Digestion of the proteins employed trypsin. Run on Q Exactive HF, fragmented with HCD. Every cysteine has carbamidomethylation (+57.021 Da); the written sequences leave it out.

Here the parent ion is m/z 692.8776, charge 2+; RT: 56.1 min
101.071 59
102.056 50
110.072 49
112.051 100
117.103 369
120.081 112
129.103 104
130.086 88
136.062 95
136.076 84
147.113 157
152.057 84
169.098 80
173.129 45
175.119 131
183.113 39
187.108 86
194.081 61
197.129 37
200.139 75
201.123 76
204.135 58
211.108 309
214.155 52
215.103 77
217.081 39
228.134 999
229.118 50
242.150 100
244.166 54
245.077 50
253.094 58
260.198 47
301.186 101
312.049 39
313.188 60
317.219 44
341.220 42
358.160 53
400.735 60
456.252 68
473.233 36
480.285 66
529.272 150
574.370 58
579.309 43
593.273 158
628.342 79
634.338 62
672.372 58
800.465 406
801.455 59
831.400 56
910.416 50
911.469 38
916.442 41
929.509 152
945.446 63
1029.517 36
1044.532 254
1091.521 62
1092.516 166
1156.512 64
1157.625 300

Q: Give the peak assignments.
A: [(147.113, "y1"), (574.370, "y5"), (800.465, "y7"), (400.735, "y7++"), (929.509, "y8"), (1044.532, "y9"), (1157.625, "y10"), (579.309, "y10++"), (228.134, "b2"), (341.220, "b3"), (456.252, "b4"), (129.103, "y1-H2O"), (130.086, "y1-NH3"), (634.338, "y11-H2O++"), (211.108, "b2-NH3"), (200.139, "a2"), (201.123, "int ID-CO"), (214.155, "int QI-CO"), (217.081, "int ES"), (229.118, "int ID"), (242.150, "int QI"), (245.077, "int DE"), (358.160, "int IDE"), (101.071, "Q immonium"), (102.056, "E immonium")]

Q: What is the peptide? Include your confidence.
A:
#1 VQIDEPESAIRK (prob. 99%)

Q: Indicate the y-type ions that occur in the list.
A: y1, y5, y7, y8, y9 and y10.

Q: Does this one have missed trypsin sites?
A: Missed cleavages: 1; C-terminal to R11.